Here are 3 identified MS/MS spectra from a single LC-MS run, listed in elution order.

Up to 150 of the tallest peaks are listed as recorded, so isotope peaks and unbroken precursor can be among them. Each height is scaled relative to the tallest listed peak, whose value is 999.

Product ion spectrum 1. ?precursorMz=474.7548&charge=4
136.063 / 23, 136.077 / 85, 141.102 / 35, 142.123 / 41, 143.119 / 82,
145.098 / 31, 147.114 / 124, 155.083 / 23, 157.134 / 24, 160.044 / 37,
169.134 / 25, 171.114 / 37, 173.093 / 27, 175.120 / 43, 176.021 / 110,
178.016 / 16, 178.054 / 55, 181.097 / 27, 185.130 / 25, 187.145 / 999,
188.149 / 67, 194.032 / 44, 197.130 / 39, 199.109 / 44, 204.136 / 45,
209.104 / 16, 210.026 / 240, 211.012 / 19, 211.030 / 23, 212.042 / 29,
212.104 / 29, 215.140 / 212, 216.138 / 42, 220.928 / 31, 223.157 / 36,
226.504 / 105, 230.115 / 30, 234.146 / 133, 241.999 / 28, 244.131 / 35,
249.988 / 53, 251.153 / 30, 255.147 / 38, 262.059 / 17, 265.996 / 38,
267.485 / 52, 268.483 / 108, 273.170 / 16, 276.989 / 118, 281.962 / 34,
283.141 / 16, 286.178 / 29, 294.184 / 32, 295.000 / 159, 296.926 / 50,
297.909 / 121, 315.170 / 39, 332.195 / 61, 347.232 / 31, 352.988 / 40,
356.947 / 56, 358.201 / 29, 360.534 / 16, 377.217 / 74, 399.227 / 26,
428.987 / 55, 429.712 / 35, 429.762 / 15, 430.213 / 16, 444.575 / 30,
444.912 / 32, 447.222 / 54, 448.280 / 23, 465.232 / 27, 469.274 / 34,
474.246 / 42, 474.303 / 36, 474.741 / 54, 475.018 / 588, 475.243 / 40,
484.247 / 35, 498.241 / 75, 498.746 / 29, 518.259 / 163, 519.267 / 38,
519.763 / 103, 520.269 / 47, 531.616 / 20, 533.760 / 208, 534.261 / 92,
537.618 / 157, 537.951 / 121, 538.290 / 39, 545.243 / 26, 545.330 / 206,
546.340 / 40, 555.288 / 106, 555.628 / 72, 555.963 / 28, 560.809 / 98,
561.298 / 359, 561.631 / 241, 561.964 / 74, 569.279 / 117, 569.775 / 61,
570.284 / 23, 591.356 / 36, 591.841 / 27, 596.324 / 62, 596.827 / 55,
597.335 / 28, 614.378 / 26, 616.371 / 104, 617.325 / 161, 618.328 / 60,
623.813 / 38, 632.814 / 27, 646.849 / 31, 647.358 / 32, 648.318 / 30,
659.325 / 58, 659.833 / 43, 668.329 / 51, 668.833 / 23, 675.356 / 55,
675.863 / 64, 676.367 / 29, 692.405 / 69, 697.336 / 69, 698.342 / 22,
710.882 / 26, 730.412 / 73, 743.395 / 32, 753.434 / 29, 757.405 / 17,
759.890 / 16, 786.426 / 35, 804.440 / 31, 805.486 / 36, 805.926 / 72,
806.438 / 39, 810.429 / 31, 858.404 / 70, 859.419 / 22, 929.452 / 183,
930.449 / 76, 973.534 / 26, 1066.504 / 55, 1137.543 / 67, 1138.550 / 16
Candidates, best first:
#1 TIAPSRPAYADHAPTISK, probability 90%
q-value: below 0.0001
Precursor neutral mass: 1894.990 Da
Peak assignments: imm. Y 136.077, y1 147.114, a2 187.145, a2 isotope 188.149, b2-H2O 197.130, b2 215.140, y2-H2O 216.138, y2 234.146, y5++ 273.170, b3 286.178, y3 347.232, y7++ 377.217, internal-PTIS 399.227, y4 448.280, y15+++ 537.618, y15+++ isotope 537.951, y15+++ 2nd isotope 538.290, y5 545.330, y16+++ 561.298, y16+++ isotope 561.631, y16+++ 2nd isotope 561.964, y6 616.371, y7 753.434, y14++ 757.405, y15++ 805.926

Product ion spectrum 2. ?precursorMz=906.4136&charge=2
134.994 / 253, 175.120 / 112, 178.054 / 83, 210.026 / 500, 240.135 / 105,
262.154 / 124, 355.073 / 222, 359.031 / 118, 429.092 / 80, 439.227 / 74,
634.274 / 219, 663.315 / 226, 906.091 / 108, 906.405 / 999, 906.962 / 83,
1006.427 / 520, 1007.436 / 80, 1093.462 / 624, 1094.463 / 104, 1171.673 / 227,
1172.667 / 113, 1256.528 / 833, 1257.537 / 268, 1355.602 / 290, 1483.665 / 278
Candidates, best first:
#1 GSIAGAVYSPMDQTGDSR, probability 90%
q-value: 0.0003
Precursor neutral mass: 1810.813 Da
Peak assignments: y1 175.120, b3-H2O 240.135, y2 262.154, b6-H2O 439.227, y6 663.315, y9 1006.427, y9 isotope 1007.436, y10 1093.462, y10 isotope 1094.463, y11 1256.528, y11 isotope 1257.537, y12 1355.602, y14 1483.665

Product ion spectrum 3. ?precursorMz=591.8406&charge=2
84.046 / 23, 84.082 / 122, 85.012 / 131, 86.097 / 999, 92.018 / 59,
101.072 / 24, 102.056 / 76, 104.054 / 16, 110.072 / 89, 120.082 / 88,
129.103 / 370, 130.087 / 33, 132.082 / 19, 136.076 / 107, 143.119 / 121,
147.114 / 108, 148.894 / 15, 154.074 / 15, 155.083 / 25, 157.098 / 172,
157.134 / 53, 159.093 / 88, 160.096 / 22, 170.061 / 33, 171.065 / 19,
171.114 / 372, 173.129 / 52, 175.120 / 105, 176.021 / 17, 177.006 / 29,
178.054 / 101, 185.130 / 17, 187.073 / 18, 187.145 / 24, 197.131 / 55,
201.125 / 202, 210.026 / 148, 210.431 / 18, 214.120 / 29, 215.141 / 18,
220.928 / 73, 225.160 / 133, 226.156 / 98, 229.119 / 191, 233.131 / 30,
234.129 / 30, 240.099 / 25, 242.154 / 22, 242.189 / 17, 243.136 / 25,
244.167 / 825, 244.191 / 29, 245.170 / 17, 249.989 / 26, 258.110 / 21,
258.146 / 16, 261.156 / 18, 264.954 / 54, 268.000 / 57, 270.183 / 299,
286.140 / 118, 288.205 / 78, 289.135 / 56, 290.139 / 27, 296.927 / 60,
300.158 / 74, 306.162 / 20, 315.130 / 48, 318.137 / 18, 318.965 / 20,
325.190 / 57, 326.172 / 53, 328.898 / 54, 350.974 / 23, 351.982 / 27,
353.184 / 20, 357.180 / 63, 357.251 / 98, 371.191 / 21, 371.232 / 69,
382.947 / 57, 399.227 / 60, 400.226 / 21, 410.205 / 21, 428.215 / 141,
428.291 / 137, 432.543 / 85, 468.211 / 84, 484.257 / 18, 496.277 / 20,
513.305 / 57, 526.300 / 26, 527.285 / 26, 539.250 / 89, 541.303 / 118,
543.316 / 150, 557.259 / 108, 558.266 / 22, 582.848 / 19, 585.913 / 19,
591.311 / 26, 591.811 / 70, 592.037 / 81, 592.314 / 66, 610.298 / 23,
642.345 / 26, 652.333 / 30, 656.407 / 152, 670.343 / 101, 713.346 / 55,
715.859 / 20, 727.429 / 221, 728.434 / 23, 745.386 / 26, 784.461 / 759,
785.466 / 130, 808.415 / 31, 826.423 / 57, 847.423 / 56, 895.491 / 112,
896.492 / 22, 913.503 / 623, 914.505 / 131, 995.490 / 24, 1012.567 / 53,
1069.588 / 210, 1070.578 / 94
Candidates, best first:
#1 LGVEGALDALPK, probability 99%
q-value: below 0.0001
Precursor neutral mass: 1181.667 Da
Peak assignments: imm. E-H2O 84.046, imm. K-NH3 84.082, imm. L/I 86.097, imm. E 102.056, y1-H2O 129.103, y1-NH3 130.087, a2 143.119, y1 147.114, internal-GV 157.098, internal-AL-CO 157.134, b2 171.114, internal-AL 185.130, internal-EG 187.073, internal-VE-CO 201.125, y2-H2O 226.156, internal-VE 229.119, internal-EGA-H2O 240.099, a3 242.189, y2 244.167, y2 isotope 245.170, internal-EGA 258.110, b3 270.183, internal-GVE 286.140, internal-ALD 300.158, internal-VEGA 357.180, y3 357.251, a4 371.232, b4 399.227, y4 428.291, y11-H2O++ 526.300, b6 527.285, y5 543.316, y6 656.407, y8 784.461, y8 isotope 785.466, y9-H2O 895.491, y9-H2O isotope 896.492, y9 913.503, y9 isotope 914.505, y10 1012.567, y11 1069.588

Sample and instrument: Proteolytic enzyme: trypsin. The instrument used was Q Exactive.